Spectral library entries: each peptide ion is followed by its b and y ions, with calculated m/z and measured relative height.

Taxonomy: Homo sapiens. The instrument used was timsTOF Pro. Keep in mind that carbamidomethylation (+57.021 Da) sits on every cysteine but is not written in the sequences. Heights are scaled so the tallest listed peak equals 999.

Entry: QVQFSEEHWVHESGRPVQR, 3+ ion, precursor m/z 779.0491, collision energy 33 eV
356.193:566 b3; 400.230:999 y7++; 464.752:300 y8++; 499.299:391 y4;
503.261:383 b4; 533.281:325 y9++; 582.815:375 y10++; 675.855:491 y11++;
719.336:599 b6; 744.384:658 y12++; 808.906:458 y13++; 916.943:233 y15++;
990.477:350 y16++; 1054.506:358 y17++; 1104.041:425 y18++; 1164.623:183 y10;
1270.585:75 b10

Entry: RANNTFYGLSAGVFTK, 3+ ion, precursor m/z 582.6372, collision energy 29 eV
395.229:624 y3; 456.231:624 b4; 557.279:999 b5; 622.356:583 y6;
704.347:943 b6; 709.388:597 y7; 822.472:264 y8; 879.493:125 y9;
924.432:694 b8; 1042.557:902 y10; 1252.607:652 b12

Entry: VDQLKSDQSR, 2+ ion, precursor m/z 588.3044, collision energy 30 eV
343.161:343 b3; 390.210:999 y3; 505.237:552 y4; 592.269:760 y5;
720.363:671 y6; 833.448:671 y7

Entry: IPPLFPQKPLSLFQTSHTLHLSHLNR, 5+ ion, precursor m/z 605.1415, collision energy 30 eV
402.246:671 y3; 421.281:274 b4; 539.305:493 y4; 614.339:999 y10++;
626.337:547 y5; 739.421:465 y6; 793.461:712 b7; 876.480:424 y7;
946.000:657 y16++; 1002.542:835 y17++; 1051.069:917 y18++; 1090.612:712 y9;
1227.672:985 y10

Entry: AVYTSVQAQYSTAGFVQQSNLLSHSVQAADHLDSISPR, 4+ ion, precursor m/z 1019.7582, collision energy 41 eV
334.176:132 b3; 435.224:338 b4; 522.256:940 b5; 559.320:162 y5;
621.324:367 b6; 748.379:543 y14++; 749.383:411 b7; 787.431:132 y7;
924.490:514 y8; 948.479:367 b9; 1110.554:661 y10; 1111.542:602 b10;
1138.075:558 y21++; 1181.591:132 y11; 1202.104:132 y22++; 1309.650:588 y12;
1408.718:999 y13; 1439.726:543 y27++; 1628.803:309 y30++

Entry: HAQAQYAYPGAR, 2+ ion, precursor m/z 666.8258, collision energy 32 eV
209.103:430 b2; 303.178:416 y3; 337.162:305 b3; 400.230:486 y4;
408.199:763 b4; 536.258:513 b5; 563.294:652 y5; 634.331:278 y6;
699.321:943 b6; 797.394:278 y7; 925.453:472 y8; 933.421:208 b8;
996.490:569 y9; 1087.496:999 b10; 1124.548:569 y10; 1195.585:291 y11

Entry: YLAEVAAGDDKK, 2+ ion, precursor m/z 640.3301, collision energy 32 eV
275.208:235 y2; 277.155:440 b2; 348.192:355 b3; 390.235:230 y3;
477.234:323 b4; 505.262:76 y4; 562.283:219 y5; 576.303:180 b5;
633.320:599 y6; 647.340:262 b6; 704.357:999 y7; 718.377:122 b7;
775.398:15 b8; 803.426:425 y8; 890.425:29 b9; 932.468:297 y9;
1003.505:699 y10; 1005.452:70 b10; 1116.589:90 y11; 1133.547:69 b11

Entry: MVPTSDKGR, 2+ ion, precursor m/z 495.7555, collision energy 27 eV
231.116:472 b2; 360.235:999 y3; 475.262:417 y4; 562.294:659 y5;
663.342:768 y6; 760.395:944 y7; 859.463:99 y8

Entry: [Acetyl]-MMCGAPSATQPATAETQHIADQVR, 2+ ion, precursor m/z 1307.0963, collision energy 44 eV
517.273:540 y4; 522.151:999 b4; 588.310:635 y5; 593.188:257 b5;
701.394:270 y6

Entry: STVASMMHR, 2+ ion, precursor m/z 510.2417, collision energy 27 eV
312.178:170 y2; 359.193:170 b4; 443.218:536 y3; 446.225:307 b5;
574.259:392 y4; 661.291:405 y5; 732.328:999 y6; 831.396:816 y7

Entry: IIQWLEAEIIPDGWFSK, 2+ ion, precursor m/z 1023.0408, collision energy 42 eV
355.234:118 b3; 381.213:270 y3; 541.313:458 b4; 624.314:235 y5;
654.397:752 b5; 783.440:999 b6; 836.394:811 y7; 854.477:447 b7;
949.478:494 y8; 983.520:681 b8; 1062.562:106 y9; 1096.604:329 b9;
1191.604:494 y10; 1209.688:400 b10; 1262.642:517 y11; 1391.684:494 y12;
1478.789:388 b13; 1504.768:317 y13; 1690.848:212 y14

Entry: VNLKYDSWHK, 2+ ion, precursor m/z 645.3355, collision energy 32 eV
284.172:294 y2; 672.310:999 y5; 963.468:691 y7; 1006.499:793 b8;
1076.552:573 y8; 1190.595:309 y9

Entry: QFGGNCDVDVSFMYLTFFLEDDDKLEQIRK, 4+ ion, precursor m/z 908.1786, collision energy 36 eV
333.156:94 b3; 390.177:302 b4; 504.220:468 b5; 544.357:198 y4;
673.399:198 y5; 694.854:489 y11++; 751.396:531 y12++; 779.278:593 b7;
824.931:458 y13++; 878.346:552 b8; 898.465:614 y14++; 914.578:94 y7;
948.989:999 y15++; 993.373:198 b9; 1005.531:749 y16++; 1087.062:593 y17++;
1092.442:250 b10; 1152.583:458 y18++; 1179.474:427 b11; 1226.117:552 y19++;
1269.633:448 y20++; 1319.167:250 y21++; 1326.542:385 b12; 1376.681:489 y22++;
1457.582:468 b13; 1501.786:94 y12; 1620.646:104 b14

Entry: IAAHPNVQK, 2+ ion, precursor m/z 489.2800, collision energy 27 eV
374.240:141 y3; 393.224:704 b4; 585.336:756 y5; 604.320:563 b6;
703.389:525 b7; 722.394:999 y6; 793.432:833 y7; 831.447:474 b8